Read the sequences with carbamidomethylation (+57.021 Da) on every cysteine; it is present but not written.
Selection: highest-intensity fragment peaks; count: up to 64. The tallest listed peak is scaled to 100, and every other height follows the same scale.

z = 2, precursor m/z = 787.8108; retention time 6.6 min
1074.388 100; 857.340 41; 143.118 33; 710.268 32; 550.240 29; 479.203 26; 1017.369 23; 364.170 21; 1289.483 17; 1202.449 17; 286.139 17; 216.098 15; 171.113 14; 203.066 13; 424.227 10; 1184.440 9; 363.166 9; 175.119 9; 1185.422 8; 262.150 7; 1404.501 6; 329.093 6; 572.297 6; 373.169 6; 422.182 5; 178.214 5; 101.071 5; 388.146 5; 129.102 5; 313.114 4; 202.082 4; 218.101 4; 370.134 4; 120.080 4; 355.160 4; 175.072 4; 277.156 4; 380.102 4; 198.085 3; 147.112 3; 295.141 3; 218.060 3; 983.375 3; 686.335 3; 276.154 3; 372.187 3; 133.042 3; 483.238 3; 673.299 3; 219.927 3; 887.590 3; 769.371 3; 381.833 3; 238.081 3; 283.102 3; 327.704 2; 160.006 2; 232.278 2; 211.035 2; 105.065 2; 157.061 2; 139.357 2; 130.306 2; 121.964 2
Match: GLDSQGCFCAGCSR - secure
PTMs: only the fixed ones
Monoisotopic mass: 1573.6072 Da
Precursor error: -0.1 ppm
Matched intensity: 76%
Precursor neutral mass: 1573.607 Da
Labelled peaks:
101.071	immonium Q
120.080	immonium F
133.042	immonium C(cam)
143.118	a2
171.113	b2
175.072	internal-DS-CO
175.119	y1
198.085	internal-SQ-H2O
203.066	internal-DS
216.098	internal-SQ
218.060	internal-GC
262.150	y2
286.139	b3
355.160	b4-H2O
373.169	b4
388.146	internal-DSQG
422.182	y3
479.203	y4
550.240	y5
710.268	y6
857.340	y7
1017.369	y8
1074.388	y9
1184.440	y10-H2O
1185.422	y10-NH3
1202.449	y10
1289.483	y11
1404.501	y12

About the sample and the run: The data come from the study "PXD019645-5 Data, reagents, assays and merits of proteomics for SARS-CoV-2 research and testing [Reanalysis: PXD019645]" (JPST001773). Deep-scale proteomes of cell line models used in SARS-CoV-2 research (Calu-3, Caco-2, ACE2-transfected A549, Vero E6) and proteome changes upon viral infection of Vero E6 cells, reanalysed here. Enzyme used for proteolysis: trypsin. Data were collected on Orbitrap Fusion Lumos.